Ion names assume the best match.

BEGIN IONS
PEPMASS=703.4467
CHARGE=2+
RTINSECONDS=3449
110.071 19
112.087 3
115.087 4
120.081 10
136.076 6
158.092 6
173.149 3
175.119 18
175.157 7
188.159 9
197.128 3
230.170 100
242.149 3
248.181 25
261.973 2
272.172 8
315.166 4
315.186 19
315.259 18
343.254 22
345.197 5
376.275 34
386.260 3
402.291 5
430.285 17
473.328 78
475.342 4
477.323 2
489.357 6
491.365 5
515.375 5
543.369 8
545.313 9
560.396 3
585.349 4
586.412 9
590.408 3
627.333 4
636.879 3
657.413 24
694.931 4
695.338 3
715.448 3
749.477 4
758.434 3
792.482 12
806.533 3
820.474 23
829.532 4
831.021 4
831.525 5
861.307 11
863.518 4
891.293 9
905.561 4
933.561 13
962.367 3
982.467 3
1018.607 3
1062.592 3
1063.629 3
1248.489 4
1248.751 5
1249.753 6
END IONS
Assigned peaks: 376.275 [y1 +K[+229.1629]], 473.328 [y2 +P], 586.412 [y3 +L], 749.477 [y4 +Y], 863.518 [y5 +N], 1063.629 [y7 +SL], 343.254 [b1 +[+229.1629]-L], 430.285 [b2 +S], 543.369 [b3 +L], 657.413 [b4 +N], 820.474 [b5 +Y], 933.561 [b6 +L], 315.259 [a1], 402.291 [a2], 515.375 [a3], 792.482 [a5], 905.561 [a6], 694.931 [precursor-NH3 2+], 315.166 [int(SLN)], 136.076 [immonium Y], 230.170 [whole tag]
Possible sequences:
- [+229.1629]-LSLNYLPK[+229.1629] (99%)
Modified residues: a TMT 6/10/11-plex tag on the N-terminus and a TMT 6/10/11-plex tag on K8
Chemical formula: C61[13C]8H114N12[15N]2O16
Error: +3.0 ppm
Share of listed intensity explained: 60%
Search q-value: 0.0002
Neutral mass: 1404.879 Da
Order not shown by the fragments: none

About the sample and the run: The enzyme used for digestion was trypsin.